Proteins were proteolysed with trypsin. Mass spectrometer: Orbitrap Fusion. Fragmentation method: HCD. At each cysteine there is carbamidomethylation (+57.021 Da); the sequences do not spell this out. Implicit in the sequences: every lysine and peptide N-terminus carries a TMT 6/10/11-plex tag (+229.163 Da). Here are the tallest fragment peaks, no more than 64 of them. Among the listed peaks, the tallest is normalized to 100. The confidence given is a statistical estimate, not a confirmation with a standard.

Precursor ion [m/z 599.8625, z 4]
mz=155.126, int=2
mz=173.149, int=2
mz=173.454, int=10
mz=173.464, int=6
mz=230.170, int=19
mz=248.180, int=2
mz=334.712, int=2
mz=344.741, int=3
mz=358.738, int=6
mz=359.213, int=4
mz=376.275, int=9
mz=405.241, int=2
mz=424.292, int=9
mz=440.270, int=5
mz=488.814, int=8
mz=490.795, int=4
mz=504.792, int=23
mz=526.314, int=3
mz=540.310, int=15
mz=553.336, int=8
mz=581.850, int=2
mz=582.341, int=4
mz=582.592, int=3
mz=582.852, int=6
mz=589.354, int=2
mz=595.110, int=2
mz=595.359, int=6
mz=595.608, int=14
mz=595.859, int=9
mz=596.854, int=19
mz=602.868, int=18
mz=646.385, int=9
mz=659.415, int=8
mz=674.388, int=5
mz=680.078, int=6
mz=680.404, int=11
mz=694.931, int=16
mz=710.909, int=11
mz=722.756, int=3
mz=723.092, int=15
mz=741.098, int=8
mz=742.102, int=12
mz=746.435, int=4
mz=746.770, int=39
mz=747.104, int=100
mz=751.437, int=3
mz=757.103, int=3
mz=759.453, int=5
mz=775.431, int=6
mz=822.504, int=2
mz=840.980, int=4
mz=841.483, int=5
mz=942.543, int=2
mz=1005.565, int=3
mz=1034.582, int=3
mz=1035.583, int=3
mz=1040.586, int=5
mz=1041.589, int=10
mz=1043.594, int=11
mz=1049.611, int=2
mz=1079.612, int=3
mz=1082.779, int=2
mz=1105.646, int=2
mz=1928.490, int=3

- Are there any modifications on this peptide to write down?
  Negative.

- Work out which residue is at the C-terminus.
  K (lysine).

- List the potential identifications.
  - EKYEAIVEENKK	firm, 99%

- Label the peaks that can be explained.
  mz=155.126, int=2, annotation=unknown
mz=173.149, int=2, annotation=unknown
mz=173.454, int=10, annotation=unknown
mz=173.464, int=6, annotation=unknown
mz=230.170, int=19, annotation=whole tag
mz=248.180, int=2, annotation=unknown
mz=334.712, int=2, annotation=unknown
mz=344.741, int=3, annotation=unknown
mz=358.738, int=6, annotation=b2^2
mz=359.213, int=4, annotation=b1
mz=376.275, int=9, annotation=y1
mz=405.241, int=2, annotation=unknown
mz=424.292, int=9, annotation=y3^2
mz=440.270, int=5, annotation=b3^2
mz=488.814, int=8, annotation=y4^2
mz=490.795, int=4, annotation=unknown
mz=504.792, int=23, annotation=b4^2
mz=526.314, int=3, annotation=unknown
mz=540.310, int=15, annotation=b5^2
mz=553.336, int=8, annotation=y5^2
mz=581.850, int=2, annotation=unknown
mz=582.341, int=4, annotation=unknown
mz=582.592, int=3, annotation=unknown
mz=582.852, int=6, annotation=unknown
mz=589.354, int=2, annotation=unknown
mz=595.110, int=2, annotation=unknown
mz=595.359, int=6, annotation=parent-H2O^4
mz=595.608, int=14, annotation=parent-NH3^4
mz=595.859, int=9, annotation=parent-NH3^4 iso1
mz=596.854, int=19, annotation=b6^2
mz=602.868, int=18, annotation=y6^2
mz=646.385, int=9, annotation=b7^2
mz=659.415, int=8, annotation=y7^2
mz=674.388, int=5, annotation=b11^3
mz=680.078, int=6, annotation=y11^3
mz=680.404, int=11, annotation=unknown
mz=694.931, int=16, annotation=y8^2
mz=710.909, int=11, annotation=b8^2
mz=722.756, int=3, annotation=unknown
mz=723.092, int=15, annotation=unknown
mz=741.098, int=8, annotation=unknown
mz=742.102, int=12, annotation=unknown
mz=746.435, int=4, annotation=unknown
mz=746.770, int=39, annotation=unknown
mz=747.104, int=100, annotation=unknown
mz=751.437, int=3, annotation=unknown
mz=757.103, int=3, annotation=unknown
mz=759.453, int=5, annotation=y9^2
mz=775.431, int=6, annotation=b9^2
mz=822.504, int=2, annotation=unknown
mz=840.980, int=4, annotation=y10^2
mz=841.483, int=5, annotation=y10^2 iso1
mz=942.543, int=2, annotation=unknown
mz=1005.565, int=3, annotation=unknown
mz=1034.582, int=3, annotation=unknown
mz=1035.583, int=3, annotation=unknown
mz=1040.586, int=5, annotation=unknown
mz=1041.589, int=10, annotation=unknown
mz=1043.594, int=11, annotation=unknown
mz=1049.611, int=2, annotation=unknown
mz=1079.612, int=3, annotation=b5
mz=1082.779, int=2, annotation=unknown
mz=1105.646, int=2, annotation=unknown
mz=1928.490, int=3, annotation=unknown

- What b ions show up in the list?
  b1, b2, b3, b4, b5, b6, b7, b8, b9 and b11.

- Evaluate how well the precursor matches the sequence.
  From the calculated m/z, 599.8606, an error of +3.1 ppm follows.

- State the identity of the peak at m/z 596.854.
  The peak at m/z 596.854 is b6^2: the first 6 residues (EKYEAI), charge 2+.

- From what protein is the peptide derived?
  c-Myc-binding protein (MYCBP, Q99417), residues 74 to 85.